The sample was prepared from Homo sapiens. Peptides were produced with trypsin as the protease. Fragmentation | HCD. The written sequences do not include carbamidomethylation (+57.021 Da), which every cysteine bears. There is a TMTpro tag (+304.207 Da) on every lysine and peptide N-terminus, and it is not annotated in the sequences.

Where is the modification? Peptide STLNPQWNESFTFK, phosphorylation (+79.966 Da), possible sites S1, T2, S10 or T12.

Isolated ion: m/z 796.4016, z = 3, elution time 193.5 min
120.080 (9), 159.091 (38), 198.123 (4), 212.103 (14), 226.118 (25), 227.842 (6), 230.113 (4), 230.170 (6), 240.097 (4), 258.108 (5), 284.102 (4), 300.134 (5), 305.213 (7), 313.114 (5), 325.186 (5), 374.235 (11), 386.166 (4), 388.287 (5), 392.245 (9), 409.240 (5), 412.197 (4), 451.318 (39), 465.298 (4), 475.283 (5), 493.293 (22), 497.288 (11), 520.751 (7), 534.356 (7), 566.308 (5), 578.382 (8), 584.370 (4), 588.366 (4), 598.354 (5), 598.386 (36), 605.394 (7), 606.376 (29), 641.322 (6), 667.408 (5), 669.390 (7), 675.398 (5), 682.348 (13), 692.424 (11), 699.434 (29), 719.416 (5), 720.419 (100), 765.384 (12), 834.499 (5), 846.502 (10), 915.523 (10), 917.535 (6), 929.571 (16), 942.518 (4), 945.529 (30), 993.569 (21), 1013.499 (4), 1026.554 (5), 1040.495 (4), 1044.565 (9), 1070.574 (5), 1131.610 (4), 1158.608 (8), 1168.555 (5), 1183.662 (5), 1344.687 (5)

It is on S10, making the peptide STLNPQWNES(ph)FTFK. The ions y3 at 699.434 and y4 at 846.502 fit S10 and not T12. Compatible with b3 at 606.376, b4 at 720.419 and b6 at 945.529: S10. Not compatible: T2. S10 fits b3 at 606.376, b4 at 720.419 and b6 at 945.529; the alternative, S1, fails to.

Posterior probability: 0.99
Annotation: b4 720.419, y1 451.318, imm. W 159.091, y2 598.386, b6 945.529, y3 699.434, b3 606.376, int. PQ 226.118, b2 493.293, int. NP 212.103, a4 692.424, y4 846.502, y5-H3PO4 915.523, b1 392.245, y6-H3PO4 1044.565, imm. F 120.080, a3 578.382, y7-H3PO4 1158.608, cleaved tag 305.213, a6 917.535, int. LNP 325.186, y8-H3PO4 1344.687, b2-H2O 475.283, int. PQ-CO 198.123, int. PQW 412.197, b7 1131.610, b3-H2O 588.366, y5 1013.499, a2 465.298